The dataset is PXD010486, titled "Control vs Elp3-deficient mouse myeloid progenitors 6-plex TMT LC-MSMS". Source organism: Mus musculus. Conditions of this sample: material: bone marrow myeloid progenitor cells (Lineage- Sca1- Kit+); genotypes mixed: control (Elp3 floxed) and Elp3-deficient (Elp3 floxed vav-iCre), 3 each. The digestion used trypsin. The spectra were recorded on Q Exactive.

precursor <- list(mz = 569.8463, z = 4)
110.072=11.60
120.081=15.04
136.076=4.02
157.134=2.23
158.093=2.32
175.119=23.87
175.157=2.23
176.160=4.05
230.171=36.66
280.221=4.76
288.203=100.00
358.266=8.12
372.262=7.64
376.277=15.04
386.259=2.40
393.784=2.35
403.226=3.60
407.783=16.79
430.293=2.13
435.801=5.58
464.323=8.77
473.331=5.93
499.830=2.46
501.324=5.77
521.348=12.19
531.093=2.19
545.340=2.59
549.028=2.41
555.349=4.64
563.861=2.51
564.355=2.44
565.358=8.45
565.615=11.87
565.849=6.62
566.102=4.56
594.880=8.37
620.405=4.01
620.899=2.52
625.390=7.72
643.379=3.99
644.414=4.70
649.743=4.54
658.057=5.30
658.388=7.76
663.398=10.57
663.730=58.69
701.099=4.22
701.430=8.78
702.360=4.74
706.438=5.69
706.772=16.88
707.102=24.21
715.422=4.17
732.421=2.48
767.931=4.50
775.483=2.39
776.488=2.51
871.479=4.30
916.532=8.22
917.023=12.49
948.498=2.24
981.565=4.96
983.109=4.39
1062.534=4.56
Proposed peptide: [TMT6plex]-K[TMT6plex]GVAINFVK[TMT6plex]NDDIR (prob. 0.99)
Mods: a TMT 6/10/11-plex tag on the N-terminus, a TMT 6/10/11-plex tag on K1 and a TMT 6/10/11-plex tag on K9
Share of listed intensity explained: 54%
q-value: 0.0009
Order not fixed by the main ion series: K1-V3, N10-D11
Interpreted peaks: 175.119 -> y(1), 288.203 -> y(2), 403.226 -> y(3), 372.262 -> b(3)(2+), 407.783 -> b(4)(2+), 464.323 -> b(5)(2+), 521.348 -> b(6)(2+), 594.880 -> b(7)(2+), 644.414 -> b(8)(2+), 549.028 -> b(9)(3+), 625.390 -> b(11)(3+), 663.730 -> b(12)(3+), 701.430 -> b(13)(3+), 158.093 -> y(1)-NH3, 702.360 -> int(K[TMT6plex]NDD), 120.081 -> Imm-F, 230.171 -> whole tag